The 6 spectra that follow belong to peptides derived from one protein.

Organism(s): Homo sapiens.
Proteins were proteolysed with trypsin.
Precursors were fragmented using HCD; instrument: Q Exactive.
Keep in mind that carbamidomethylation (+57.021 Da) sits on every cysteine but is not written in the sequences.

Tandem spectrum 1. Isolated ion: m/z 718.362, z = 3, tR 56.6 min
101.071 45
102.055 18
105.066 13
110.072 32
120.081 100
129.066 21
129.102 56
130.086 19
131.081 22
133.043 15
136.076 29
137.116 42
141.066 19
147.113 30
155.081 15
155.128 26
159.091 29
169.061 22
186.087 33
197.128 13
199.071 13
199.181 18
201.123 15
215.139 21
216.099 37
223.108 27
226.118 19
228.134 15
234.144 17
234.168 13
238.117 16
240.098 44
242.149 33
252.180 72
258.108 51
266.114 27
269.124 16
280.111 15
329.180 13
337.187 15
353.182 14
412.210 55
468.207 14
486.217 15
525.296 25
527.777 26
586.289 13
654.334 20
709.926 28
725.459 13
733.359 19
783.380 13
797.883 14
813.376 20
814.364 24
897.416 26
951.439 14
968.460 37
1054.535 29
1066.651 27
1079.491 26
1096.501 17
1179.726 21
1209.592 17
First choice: ANTESQSLILQANEELCPK(+8.01)
Confidence: 0.99
Peak assignments:
- 155.128: y1
- 252.180: y2
- 412.210: y3
- 525.296: y4
- 654.334: y5
- 783.380: y6
- 897.416: y7
- 968.460: y8
- 1096.501: y9
- 1209.592: y10
- 186.087: b2
- 137.116: y1-H2O
- 234.168: y2-H2O
- 951.439: y8-NH3
- 1079.491: y9-NH3
- 169.061: b2-NH3
- 269.124: b3-H2O
- 813.376: b8-H2O
- 814.364: b8-NH3
- 329.180: int. QSL
- 486.217: int. NEEL
- 101.071: Imm-Q
- 102.055: Imm-E
- 133.043: Imm-C(cam)

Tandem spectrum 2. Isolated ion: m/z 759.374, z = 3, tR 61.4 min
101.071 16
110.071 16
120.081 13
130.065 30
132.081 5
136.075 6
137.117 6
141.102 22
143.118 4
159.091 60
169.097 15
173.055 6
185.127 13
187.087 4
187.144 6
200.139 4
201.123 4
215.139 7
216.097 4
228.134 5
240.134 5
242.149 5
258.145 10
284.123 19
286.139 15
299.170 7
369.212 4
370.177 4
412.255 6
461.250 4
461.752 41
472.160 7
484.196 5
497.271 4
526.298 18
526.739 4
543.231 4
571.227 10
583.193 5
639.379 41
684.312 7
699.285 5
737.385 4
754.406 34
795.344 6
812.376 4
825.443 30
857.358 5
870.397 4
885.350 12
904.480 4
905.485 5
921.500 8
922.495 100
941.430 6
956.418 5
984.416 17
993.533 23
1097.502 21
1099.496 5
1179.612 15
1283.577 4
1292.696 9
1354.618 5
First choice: DGLQSSCHVLWAPADINLNR(+10.01)
Confidence: 0.99
Peak assignments:
- 185.127: y1
- 299.170: y2
- 412.255: y3
- 526.298: y4
- 639.379: y5
- 754.406: y6
- 825.443: y7
- 922.495: y8
- 461.752: y8^2
- 993.533: y9
- 497.271: y9^2
- 1179.612: y10
- 1292.696: y11
- 173.055: b2
- 286.139: b3
- 885.350: b8
- 984.416: b9
- 1097.502: b10
- 1283.577: b11
- 1354.618: b12
- 737.385: y6-NH3
- 904.480: y8-H2O
- 258.145: a3
- 857.358: a8
- 956.418: a9
- 141.102: int. AP-CO
- 169.097: int. AP
- 200.139: int. IN-CO
- 216.097: int. QS
- 228.134: int. IN
- 240.134: int. APA
- 242.149: int. LQ
- 284.123: int. PAD
- 472.160: int. SSCH
- 484.196: int. SCHV
- 101.071: Imm-Q
- 110.071: Imm-H
- 159.091: Imm-W

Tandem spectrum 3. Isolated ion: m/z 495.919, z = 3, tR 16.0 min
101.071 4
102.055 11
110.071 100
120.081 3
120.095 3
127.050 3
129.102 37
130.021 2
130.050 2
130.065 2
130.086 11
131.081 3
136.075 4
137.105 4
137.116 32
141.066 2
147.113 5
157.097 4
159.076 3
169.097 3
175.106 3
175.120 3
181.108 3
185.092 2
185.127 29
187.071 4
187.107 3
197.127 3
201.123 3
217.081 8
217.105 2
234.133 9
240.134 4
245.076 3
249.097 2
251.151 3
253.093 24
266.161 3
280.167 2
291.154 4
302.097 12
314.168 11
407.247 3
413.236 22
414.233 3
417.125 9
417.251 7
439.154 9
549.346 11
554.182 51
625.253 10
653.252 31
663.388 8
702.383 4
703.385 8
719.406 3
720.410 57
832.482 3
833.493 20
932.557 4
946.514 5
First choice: HDGEDVLGNK(+8.01)VER(+10.01)
Confidence: 0.99
Peak assignments:
- 185.127: y1
- 314.168: y2
- 413.236: y3
- 549.346: y4
- 663.388: y5
- 720.410: y6
- 833.493: y7
- 417.251: y7^2
- 932.557: y8
- 253.093: b2
- 127.050: b2^2
- 439.154: b4
- 554.182: b5
- 653.252: b6
- 703.385: y6-NH3
- 625.253: a6
- 159.076: int. GE-CO
- 187.071: int. GE
- 217.081: int. ED-CO
- 245.076: int. ED
- 302.097: int. DGE
- 407.247: int. GNK(+8.01)V
- 417.125: int. DGED
- 102.055: Imm-E
- 110.071: Imm-H

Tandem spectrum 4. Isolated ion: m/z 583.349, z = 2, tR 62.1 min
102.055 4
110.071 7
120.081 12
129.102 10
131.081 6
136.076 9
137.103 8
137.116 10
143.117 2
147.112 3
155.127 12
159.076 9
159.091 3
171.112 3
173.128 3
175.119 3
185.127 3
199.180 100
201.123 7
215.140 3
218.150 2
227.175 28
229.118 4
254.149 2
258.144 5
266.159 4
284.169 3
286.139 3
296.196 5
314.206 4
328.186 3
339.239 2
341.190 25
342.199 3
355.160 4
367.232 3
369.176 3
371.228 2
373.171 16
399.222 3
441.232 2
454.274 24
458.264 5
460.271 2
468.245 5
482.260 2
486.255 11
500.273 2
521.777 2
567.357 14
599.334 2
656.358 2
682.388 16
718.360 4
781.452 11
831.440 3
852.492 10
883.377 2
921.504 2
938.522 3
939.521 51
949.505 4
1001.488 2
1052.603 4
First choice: LLSAVDILGEK(+8.01)
Confidence: 0.99
Peak assignments:
- 155.127: y1
- 284.169: y2
- 341.190: y3
- 454.274: y4
- 567.357: y5
- 682.388: y6
- 781.452: y7
- 852.492: y8
- 939.521: y9
- 1052.603: y10
- 227.175: b2
- 314.206: b3
- 599.334: b6
- 137.116: y1-H2O
- 266.159: y2-H2O
- 921.504: y9-H2O
- 296.196: b3-H2O
- 367.232: b4-H2O
- 199.180: a2
- 131.081: int. SA-CO
- 143.117: int. AV-CO
- 159.076: int. SA
- 171.112: int. AV
- 173.128: int. LS-CO
- 201.123: int. LS
- 229.118: int. DI
- 258.144: int. SAV
- 286.139: int. AVD
- 328.186: int. VDI
- 342.199: int. DIL
- 371.228: int. LSAV
- 373.171: int. SAVD
- 399.222: int. AVDI
- 102.055: Imm-E

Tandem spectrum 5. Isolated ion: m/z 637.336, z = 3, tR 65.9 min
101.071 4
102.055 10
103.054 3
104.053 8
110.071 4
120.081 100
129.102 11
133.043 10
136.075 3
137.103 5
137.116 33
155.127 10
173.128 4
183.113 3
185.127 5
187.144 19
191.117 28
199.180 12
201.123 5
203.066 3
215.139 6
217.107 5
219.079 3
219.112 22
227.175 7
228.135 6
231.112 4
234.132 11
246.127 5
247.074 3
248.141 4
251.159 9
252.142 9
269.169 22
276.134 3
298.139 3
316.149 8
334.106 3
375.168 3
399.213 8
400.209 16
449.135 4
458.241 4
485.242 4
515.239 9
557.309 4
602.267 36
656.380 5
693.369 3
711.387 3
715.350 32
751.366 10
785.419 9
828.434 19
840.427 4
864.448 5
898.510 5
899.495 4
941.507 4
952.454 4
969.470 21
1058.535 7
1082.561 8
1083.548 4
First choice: FAINK(+8.01)EEEILLSDMNK(+8.01)
Confidence: 0.99
Peak assignments:
- 155.127: y1
- 269.169: y2
- 400.209: y3
- 515.239: y4
- 602.267: y5
- 715.350: y6
- 828.434: y7
- 941.507: y8
- 219.112: b2
- 711.387: b6
- 840.427: b7
- 969.470: b8
- 485.242: b8^2
- 1082.561: b9
- 137.116: y1-H2O
- 251.159: y2-H2O
- 252.142: y2-NH3
- 693.369: b6-H2O
- 952.454: b8-NH3
- 191.117: a2
- 173.128: int. LS-CO
- 183.113: int. LS-H2O
- 185.127: int. AI
- 199.180: int. IL-CO
- 201.123: int. LS
- 203.066: int. SD
- 219.079: int. DM-CO
- 227.175: int. IL
- 228.135: int. IN
- 247.074: int. DM
- 298.139: int. LSD-H2O
- 316.149: int. LSD
- 334.106: int. SDM
- 102.055: Imm-E
- 104.053: Imm-M
- 120.081: Imm-F

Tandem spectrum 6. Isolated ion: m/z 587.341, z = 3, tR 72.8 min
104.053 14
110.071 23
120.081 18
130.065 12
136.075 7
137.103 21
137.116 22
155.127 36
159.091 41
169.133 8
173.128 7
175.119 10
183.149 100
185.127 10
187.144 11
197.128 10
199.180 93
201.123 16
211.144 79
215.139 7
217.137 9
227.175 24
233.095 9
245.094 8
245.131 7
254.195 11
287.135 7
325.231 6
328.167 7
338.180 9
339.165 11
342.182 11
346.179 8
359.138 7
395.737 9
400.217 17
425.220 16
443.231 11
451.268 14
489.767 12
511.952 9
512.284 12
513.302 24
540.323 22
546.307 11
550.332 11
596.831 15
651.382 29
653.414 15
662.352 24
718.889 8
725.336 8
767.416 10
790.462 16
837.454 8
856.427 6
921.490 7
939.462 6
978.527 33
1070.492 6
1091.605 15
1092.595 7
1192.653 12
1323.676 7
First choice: ILPLMTIGMHLSQAVK(+8.01)
Confidence: 0.99
Peak assignments:
- 155.127: y1
- 254.195: y2
- 325.231: y3
- 540.323: y5
- 653.414: y6
- 790.462: y7
- 395.737: y7^2
- 921.490: y8
- 978.527: y9
- 489.767: y9^2
- 1091.605: y10
- 546.307: y10^2
- 1192.653: y11
- 596.831: y11^2
- 1323.676: y12
- 662.352: y12^2
- 718.889: y13^2
- 767.416: y14^2
- 511.952: y14^3
- 227.175: b2
- 137.116: y1-H2O
- 550.332: b5-H2O
- 651.382: b6-H2O
- 199.180: a2
- 173.128: int. LS-CO
- 183.149: int. LP-CO
- 187.144: int. TI-CO
- 197.128: int. TI-H2O
- 201.123: int. LS
- 211.144: int. LP
- 215.139: int. TI
- 217.137: int. LM-CO
- 233.095: int. MT
- 245.131: int. LM
- 287.135: int. SQA
- 328.167: int. LMT-H2O
- 338.180: int. HLS
- 342.182: int. PLM
- 346.179: int. LMT
- 400.217: int. LSQA
- 443.231: int. PLMT
- 104.053: Imm-M
- 110.071: Imm-H
- 512.284: y14^3 isotope

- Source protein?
  Bifunctional 3'-5' exonuclease/ATP-dependent helicase WRN (WRN, Q14191).

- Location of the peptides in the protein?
  FAINKEEEILLSDMNK (237-252), HDGEDVLGNKVER (357-369), DGLQSSCHVLWAPADINLNR (858-877), LLSAVDILGEK (966-976), ANTESQSLILQANEELCPK (1054-1072), ILPLMTIGMHLSQAVK (1281-1296).

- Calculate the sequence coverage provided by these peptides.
  Coverage by residue: 95 of 1432 (7%).